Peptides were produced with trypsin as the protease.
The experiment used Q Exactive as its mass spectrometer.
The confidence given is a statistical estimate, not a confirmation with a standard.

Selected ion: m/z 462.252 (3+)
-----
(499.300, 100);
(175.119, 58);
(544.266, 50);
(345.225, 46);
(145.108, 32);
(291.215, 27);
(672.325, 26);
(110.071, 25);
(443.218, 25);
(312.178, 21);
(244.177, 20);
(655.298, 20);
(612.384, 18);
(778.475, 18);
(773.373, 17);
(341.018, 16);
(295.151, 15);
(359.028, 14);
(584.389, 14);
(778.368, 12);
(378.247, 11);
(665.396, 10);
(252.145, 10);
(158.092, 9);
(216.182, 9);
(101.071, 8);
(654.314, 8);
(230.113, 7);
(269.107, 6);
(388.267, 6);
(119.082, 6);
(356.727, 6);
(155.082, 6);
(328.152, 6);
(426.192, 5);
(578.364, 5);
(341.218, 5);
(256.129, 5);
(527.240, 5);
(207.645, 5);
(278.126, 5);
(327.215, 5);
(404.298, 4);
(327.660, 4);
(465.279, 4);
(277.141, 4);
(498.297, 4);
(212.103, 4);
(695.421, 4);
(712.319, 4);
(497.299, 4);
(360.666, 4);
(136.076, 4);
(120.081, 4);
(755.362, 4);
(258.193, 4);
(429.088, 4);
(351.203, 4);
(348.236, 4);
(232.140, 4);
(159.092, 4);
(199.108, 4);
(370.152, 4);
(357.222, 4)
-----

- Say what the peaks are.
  [(175.12, "y1 +R"), (312.18, "y2 +H"), (443.22, "y3 +M"), (544.27, "y4 +T"), (672.33, "y5 +Q"), (773.37, "y6 +T"), (244.18, "b1 +(+144.10)-V"), (345.23, "b2 +T"), (499.30, "b4 +PG"), (612.38, "b5 +L"), (158.09, "y1-NH3"), (295.15, "y2-NH3"), (426.19, "y3-NH3"), (527.24, "y4-NH3"), (654.31, "y5-H2O"), (655.30, "y5-NH3"), (327.66, "y5-H2O++"), (328.15, "y5-NH3++"), (755.36, "y6-H2O"), (327.22, "b2-H2O"), (695.42, "b6-H2O"), (216.18, "a1"), (584.39, "a5"), (155.08, "internal PG"), (199.11, "internal TP"), (212.10, "internal TQ-H2O"), (230.11, "internal TQ"), (256.13, "internal TPG"), (269.11, "internal MH"), (370.15, "internal TMH"), (101.07, "imm(Q)"), (110.07, "imm(H)"), (145.11, "tag ion")]

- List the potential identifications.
  (+144.10)-VTPGLTQTMHR
Confidence: near certain

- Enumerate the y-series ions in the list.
  y1, y2, y3, y4, y5 and y6.

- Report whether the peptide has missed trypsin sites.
  No missed cleavages.

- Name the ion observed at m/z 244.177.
  m/z 244.177 corresponds to b1, i.e. the first residue (V), charge 1+.

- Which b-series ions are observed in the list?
  b1, b2, b4 and b5.